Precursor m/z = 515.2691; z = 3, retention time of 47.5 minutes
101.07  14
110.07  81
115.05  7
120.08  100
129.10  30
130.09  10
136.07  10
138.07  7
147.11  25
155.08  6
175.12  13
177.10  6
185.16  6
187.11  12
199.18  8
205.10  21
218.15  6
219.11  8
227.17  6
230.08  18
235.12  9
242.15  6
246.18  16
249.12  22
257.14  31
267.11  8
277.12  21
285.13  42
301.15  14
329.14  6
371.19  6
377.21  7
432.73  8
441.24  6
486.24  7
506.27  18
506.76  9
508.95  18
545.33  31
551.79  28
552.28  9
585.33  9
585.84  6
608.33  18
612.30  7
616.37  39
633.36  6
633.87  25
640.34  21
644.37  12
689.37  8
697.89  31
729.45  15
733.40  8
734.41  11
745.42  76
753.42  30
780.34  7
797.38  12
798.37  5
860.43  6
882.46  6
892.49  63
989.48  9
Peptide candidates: {"GGDVILEQAQKEEK": "90%"}
Modified residues: none; Chemical formula: C65H110N18O25; Monoisotopic mass: 1542.7890 Da; Error: -2.3 ppm; Share of listed intensity explained: 17%; Bond coverage: 7 of 13; Measured neutral mass: 1542.785 Da
Peak assignments: 101.07: imm(Q), 115.05: b2, 129.10: y1-H2O, 130.09: y1-NH3, 147.11: y1, 230.08: b3, 301.15: a4, 329.14: b4, 486.24: y8-H2O^2, 551.79: y9^2, 608.33: y10^2, 860.43: y7, 989.48: y8

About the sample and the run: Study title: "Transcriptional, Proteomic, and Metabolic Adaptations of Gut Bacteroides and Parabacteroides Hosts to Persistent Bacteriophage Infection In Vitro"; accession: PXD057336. The peptides result from digestion with trypsin. Fragmentation: HCD; instrument: Orbitrap Exploris 480.